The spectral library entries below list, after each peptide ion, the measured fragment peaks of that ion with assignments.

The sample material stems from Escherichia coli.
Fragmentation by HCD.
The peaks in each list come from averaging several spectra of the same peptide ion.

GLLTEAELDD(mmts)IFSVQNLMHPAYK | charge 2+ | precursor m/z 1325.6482
1. 197.1305  933
2. 214.1202  7920
3. 215.1436  1399
4. 299.1655  999
5. 299.2104  1815
6. 302.1377  1748 [internal TEA]
7. 310.1787  1804 [y2]
8. 327.2053  8213
9. 332.1622  969 [internal PAY]
10. 410.2429  7236
11. 428.2560  4810
12. 431.1808  1930 [internal TEAE]
13. 478.2694  10000 [y4]
14. 539.2864  8867
15. 557.2971  3054
16. 558.3073  1240
17. 583.3306  934
18. 597.3185  1948
19. 610.3270  1053
20. 611.3118  1206
21. 615.3290  3052 [y5]
22. 628.3344  5840
23. 746.3730  1617 [y6]
24. 757.3770  4456
25. 774.3270  934
26. 827.4243  1082
27. 857.4155  3872
28. 859.4391  1222
29. 860.4531  1197
30. 870.4655  1294
31. 957.4686  1230
32. 973.5002  1888 [y8]
33. 974.5004  1918 [y8 M+1]
34. 1084.5413  1272 [y9-NH3]
35. 1085.5520  1514 [y9-NH3 M+1]
36. 1101.5532  2534 [y9]
37. 1102.5601  2847 [y9 M+1]
38. 1200.6199  1510 [y10]
39. 1201.6326  1703 [y10 M+1]
40. 1287.6639  2854 [y11]
41. 1288.6616  5532
42. 1301.6390  983
43. 1303.6746  1816
44. 1316.6539  1642 [p-H2O 2+]
45. 1434.7318  3516 [y12]
46. 1435.7310  7549
47. 1548.8164  2449
48. 1549.8146  2644
49. 1662.8556  1068
50. 1663.8474  2690
51. 1777.9067  1353
52. 1778.8837  4778
53. 1779.8794  5977
54. 1780.8522  2047
55. 1891.9731  2905
56. 1892.9553  4814
57. 1893.9331  1735
58. 2003.9847  1004
59. 2020.9966  1732
60. 2021.9991  3369
61. 2092.0356  1654
62. 2093.0393  3438
63. 2222.0823  1941
64. 2323.1292  1843 [b21-H2O]
How sure: 98%

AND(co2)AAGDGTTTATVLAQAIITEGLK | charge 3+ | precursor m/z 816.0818
1. 183.1497  1003
2. 186.0879  580 [b2]
3. 211.1442  575
4. 215.1398  831
5. 217.1348  1448
6. 227.1030  606
7. 229.0957  555
8. 229.1552  10000
9. 230.0776  1175 [internal GDG]
10. 230.1148  385
11. 244.1299  778
12. 245.1318  866
13. 263.1398  1663
14. 284.0886  553
15. 286.1759  451
16. 301.1152  2006 [internal AGDG]
17. 317.2191  646 [y3]
18. 326.1707  523 [internal ITE-H2O]
19. 327.0933  486 [b3-H2O]
20. 337.2245  1009
21. 344.1209  4526
22. 344.1824  502 [internal ITE]
23. 355.1238  382
24. 360.1931  2715
25. 365.2208  1242
26. 372.1519  555
27. 383.2308  1746
28. 398.1300  558 [b4-H2O]
29. 415.1578  3267
30. 446.2612  475 [y4]
31. 486.1957  496
32. 514.2270  633
33. 547.3108  1576 [y5]
34. 568.2355  341
35. 577.3003  664
36. 583.3243  418
37. 609.3429  938
38. 627.3562  457
39. 638.3539  423
40. 660.3953  1166 [y6]
41. 742.3787  2749
42. 758.3437  335
43. 773.4818  1302 [y7]
44. 786.3624  332
45. 790.4129  378
46. 791.4173  397
47. 821.4078  342
48. 844.5168  1451 [y8]
49. 871.4758  1080
50. 878.4446  804
51. 955.5481  466 [y9-NH3]
52. 960.4527  634
53. 972.5766  1510 [y9]
54. 1043.6122  2722 [y10]
55. 1106.5896  799
56. 1122.5605  485 [y23-NH3 2+]
57. 1140.5721  533
58. 1156.6995  2590 [y11]
59. 1255.7635  718 [y12]
60. 1356.8137  1127 [y13]
61. 1384.7013  980
62. 1385.7000  1079
63. 1427.8422  583 [y14]
64. 1528.8969  398 [y15]
How sure: 99%

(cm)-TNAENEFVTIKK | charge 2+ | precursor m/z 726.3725
1. 101.0711  1122
2. 120.0811  1138 [immonium F]
3. 129.1025  4963 [y1-H2O]
4. 130.0861  1858 [y1-NH3]
5. 132.0657  7988 [a1]
6. 136.0757  1356
7. 143.0449  1329
8. 147.1130  2735 [y1]
9. 175.1192  1247
10. 178.0530  1352
11. 181.0973  1451
12. 187.0715  4553
13. 193.0973  808
14. 210.0255  960
15. 211.1078  1314
16. 227.1030  864
17. 245.0954  1279
18. 256.0924  1336 [b2-H2O]
19. 260.1968  1273
20. 274.1033  10000 [b2]
21. 275.2087  2772 [y2]
22. 300.1174  827
23. 303.4077  1524
24. 303.4561  1595
25. 345.1404  4555 [b3]
26. 374.1354  905
27. 388.2895  1143 [y3]
28. 429.1623  1569
29. 457.1587  1228 [b4-NH3]
30. 474.1830  1284 [b4]
31. 486.2929  3073
32. 489.3386  3942 [y4]
33. 588.4075  1375 [y5]
34. 646.8431  1182 [y11 2+]
35. 649.3450  887
36. 653.8184  1215
37. 663.3323  2090
38. 686.3357  1506
39. 695.3439  4449
40. 708.3375  865
41. 709.3503  1776
42. 717.2542  2311 [b6]
43. 717.8558  1756 [p-NH3 2+]
44. 718.3475  1261 [p-NH3 2+ M+1]
45. 735.4777  2419 [y6]
46. 861.4017  1649
47. 864.3304  1013 [b7]
48. 864.5121  1658 [y7]
49. 867.4233  981
50. 912.3947  1010
51. 917.4636  1277
52. 974.4722  926
53. 978.5580  4056 [y8]
54. 979.5814  2235
55. 981.4758  3100
56. 1040.4562  1144
57. 1080.5280  1452
58. 1089.6006  926 [y9-H2O]
59. 1107.6074  4175 [y9]
60. 1137.5422  1002
61. 1178.6390  5882 [y10]
62. 1209.5815  1049
63. 1224.5952  813
64. 1303.6510  1603
How sure: 99%